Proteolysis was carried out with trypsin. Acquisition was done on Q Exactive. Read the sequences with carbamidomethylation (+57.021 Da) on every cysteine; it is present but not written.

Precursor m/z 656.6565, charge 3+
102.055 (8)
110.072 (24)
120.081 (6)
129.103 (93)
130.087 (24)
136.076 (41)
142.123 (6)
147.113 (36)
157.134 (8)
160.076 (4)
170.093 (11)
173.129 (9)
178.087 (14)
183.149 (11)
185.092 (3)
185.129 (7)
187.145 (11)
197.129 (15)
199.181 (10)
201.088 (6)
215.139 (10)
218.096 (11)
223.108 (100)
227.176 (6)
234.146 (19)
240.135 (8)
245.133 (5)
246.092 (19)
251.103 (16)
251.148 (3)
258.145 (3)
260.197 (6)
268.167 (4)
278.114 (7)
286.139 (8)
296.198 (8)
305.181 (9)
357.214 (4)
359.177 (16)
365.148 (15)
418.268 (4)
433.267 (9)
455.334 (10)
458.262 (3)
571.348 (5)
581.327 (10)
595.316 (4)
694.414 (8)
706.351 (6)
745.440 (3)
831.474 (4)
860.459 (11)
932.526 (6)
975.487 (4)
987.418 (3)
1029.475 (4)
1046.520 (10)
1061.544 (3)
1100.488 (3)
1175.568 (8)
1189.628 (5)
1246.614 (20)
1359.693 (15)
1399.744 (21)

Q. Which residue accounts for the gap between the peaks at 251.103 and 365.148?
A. Spacing 114.045 -> asparagine (N), residue mass 114.043.

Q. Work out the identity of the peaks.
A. 147.113 -> y1 +K | 260.197 -> y2 +I | 745.440 -> y6 | 860.459 -> y7 +D | 975.487 -> y8 +D | 1046.520 -> y9 +A | 1175.568 -> y10 +E | 1246.614 -> y11 +A | 1359.693 -> y12 +I | 251.103 -> b2 +SY | 365.148 -> b3 +N | 129.103 -> y1-H2O | 130.087 -> y1-NH3 | 357.214 -> y3-NH3 | 458.262 -> y4-NH3 | 223.108 -> a2 | 359.177 -> internal-NML | 102.055 -> Imm-E | 136.076 -> Imm-Y

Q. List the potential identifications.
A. {"SYNMLIAEADDRNTNIK": 0.99}
Further peaks fit a co-eluting peptide: ITVKEPLGAETHLYLASK, 3+, precursor 657.37. Ions: 215.139 -> b2 | 234.146 -> y2 | 305.181 -> y3 | 418.268 -> y4 | 571.348 -> b5 | 581.327 -> y5 | 694.414 -> y6 | 831.474 -> y7 | 932.526 -> y8 | 1189.628 -> y11